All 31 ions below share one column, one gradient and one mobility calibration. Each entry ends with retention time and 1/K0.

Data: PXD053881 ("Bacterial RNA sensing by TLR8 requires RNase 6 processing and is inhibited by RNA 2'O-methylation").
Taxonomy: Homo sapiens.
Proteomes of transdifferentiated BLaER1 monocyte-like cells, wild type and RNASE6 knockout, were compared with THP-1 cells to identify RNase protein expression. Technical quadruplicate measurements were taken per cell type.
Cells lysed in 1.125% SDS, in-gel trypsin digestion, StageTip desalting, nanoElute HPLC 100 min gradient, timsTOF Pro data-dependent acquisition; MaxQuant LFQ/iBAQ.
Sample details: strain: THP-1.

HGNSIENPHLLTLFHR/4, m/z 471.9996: 49.9 min, 1/K0 0.783
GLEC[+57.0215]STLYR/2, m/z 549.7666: 27.9 min, 1/K0 0.854
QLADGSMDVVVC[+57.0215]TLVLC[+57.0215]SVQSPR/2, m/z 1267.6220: 89.2 min, 1/K0 1.305
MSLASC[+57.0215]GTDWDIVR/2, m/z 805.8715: 69.4 min, 1/K0 1.027
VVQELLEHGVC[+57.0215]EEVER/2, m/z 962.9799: 54.7 min, 1/K0 1.167
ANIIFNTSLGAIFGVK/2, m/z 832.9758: 89.7 min, 1/K0 1.086
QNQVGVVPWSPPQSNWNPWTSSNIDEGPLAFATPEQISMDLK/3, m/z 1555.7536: 94.3 min, 1/K0 1.276
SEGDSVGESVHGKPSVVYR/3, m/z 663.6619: 20.2 min, 1/K0 0.902
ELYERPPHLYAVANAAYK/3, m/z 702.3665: 47.4 min, 1/K0 0.894
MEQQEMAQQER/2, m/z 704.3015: 9.0 min, 1/K0 0.947
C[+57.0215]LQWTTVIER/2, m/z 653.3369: 63.7 min, 1/K0 0.938
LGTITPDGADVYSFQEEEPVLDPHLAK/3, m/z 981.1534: 77.7 min, 1/K0 0.974
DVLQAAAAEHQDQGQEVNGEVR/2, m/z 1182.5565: 38.3 min, 1/K0 1.338
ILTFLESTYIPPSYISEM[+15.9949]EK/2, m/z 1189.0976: 85.0 min, 1/K0 1.282
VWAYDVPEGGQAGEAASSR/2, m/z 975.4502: 48.3 min, 1/K0 1.105
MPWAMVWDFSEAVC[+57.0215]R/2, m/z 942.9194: 90.7 min, 1/K0 1.121
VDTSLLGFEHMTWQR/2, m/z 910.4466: 75.1 min, 1/K0 1.173
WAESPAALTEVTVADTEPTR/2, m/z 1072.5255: 71.3 min, 1/K0 1.197
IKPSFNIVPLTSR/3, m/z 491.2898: 60.5 min, 1/K0 0.730
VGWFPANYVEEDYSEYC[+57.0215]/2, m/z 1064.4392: 87.5 min, 1/K0 1.168
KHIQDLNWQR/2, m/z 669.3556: 15.8 min, 1/K0 0.944
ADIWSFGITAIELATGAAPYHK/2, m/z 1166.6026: 95.2 min, 1/K0 1.383
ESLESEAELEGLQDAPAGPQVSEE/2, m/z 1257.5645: 73.4 min, 1/K0 1.267
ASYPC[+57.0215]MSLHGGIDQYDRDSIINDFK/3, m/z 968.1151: 72.2 min, 1/K0 1.009
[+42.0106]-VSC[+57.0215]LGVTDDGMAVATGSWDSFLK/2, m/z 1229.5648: 90.4 min, 1/K0 1.339
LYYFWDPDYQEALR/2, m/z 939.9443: 84.5 min, 1/K0 1.120
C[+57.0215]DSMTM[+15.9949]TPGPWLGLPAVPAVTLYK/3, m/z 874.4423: 93.6 min, 1/K0 0.991
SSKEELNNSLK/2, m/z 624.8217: 7.8 min, 1/K0 0.919
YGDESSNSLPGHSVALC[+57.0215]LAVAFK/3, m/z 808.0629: 76.7 min, 1/K0 0.913
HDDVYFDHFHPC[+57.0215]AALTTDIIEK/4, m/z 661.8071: 69.9 min, 1/K0 0.861
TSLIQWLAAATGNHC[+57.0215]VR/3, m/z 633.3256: 85.4 min, 1/K0 0.934